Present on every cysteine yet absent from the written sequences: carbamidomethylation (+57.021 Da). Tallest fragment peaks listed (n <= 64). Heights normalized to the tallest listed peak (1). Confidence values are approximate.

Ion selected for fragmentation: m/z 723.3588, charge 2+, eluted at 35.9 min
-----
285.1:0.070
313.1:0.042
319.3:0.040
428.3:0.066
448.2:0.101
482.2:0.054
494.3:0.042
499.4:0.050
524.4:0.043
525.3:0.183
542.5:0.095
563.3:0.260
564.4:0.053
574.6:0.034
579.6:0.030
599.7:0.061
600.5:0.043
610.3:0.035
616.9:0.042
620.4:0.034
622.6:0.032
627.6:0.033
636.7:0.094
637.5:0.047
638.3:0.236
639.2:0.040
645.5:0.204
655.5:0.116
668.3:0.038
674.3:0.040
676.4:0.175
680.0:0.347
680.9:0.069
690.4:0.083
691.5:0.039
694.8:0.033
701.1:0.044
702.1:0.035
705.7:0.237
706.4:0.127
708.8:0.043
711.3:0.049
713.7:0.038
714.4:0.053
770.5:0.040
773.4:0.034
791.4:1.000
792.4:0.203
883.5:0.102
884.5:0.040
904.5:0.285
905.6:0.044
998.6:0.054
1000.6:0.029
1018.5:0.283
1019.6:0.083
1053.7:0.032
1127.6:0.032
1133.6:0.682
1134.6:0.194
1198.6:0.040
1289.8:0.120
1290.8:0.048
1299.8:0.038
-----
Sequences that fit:
#1 GVGVDNIDIDEATK: 0.99
PTMs: none
Chemical formula: C60H100N16O25
Theoretical neutral mass: 1444.7046 Da
Mass error: -1.0 ppm
Bond coverage: 12 of 13
Protein match: D-3-phosphoglycerate dehydrogenase (serA, P35136)
Taxon: Bacillus subtilis
Measured neutral mass: 1444.703 Da
Annotation: 319.3 is y3 | 448.2 is y4 | 563.3 is y5 | 676.4 is y6 | 791.4 is y7 | 904.5 is y8 | 1018.5 is y9 | 1133.6 is y10 | 616.9 is y11(2+) | 1289.8 is y12 | 645.5 is y12(2+) | 313.1 is b4 | 428.3 is b5 | 542.5 is b6 | 655.5 is b7 | 770.5 is b8 | 883.5 is b9 | 998.6 is b10 | 1127.6 is b11 | 1198.6 is b12 | 1299.8 is b13 | 773.4 is y7-H2O | 1000.6 is y9-H2O | 524.4 is b6-H2O | 525.3 is b6-NH3 | 638.3 is b7-NH3 | 714.4 is p-H2O(2+) | 564.4 is y5 13C | 639.2 is b7-NH3 13C | 792.4 is y7 13C | 884.5 is b9 13C | 905.6 is y8 13C | 1019.6 is y9 13C | 1134.6 is y10 13C | 1290.8 is y12 13C

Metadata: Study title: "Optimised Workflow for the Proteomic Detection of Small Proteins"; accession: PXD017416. Origin (species): Bacillus subtilis subsp. subtilis str. 168. The sample: strain: 168 trp+; material: cells (intracellular proteins); extract: Lys-C digest; method: LTQ Orbitrap Elite, CID. MS/MS fragmentation: CID. Fragment masses are of low resolution, good to about 0.5 m/z.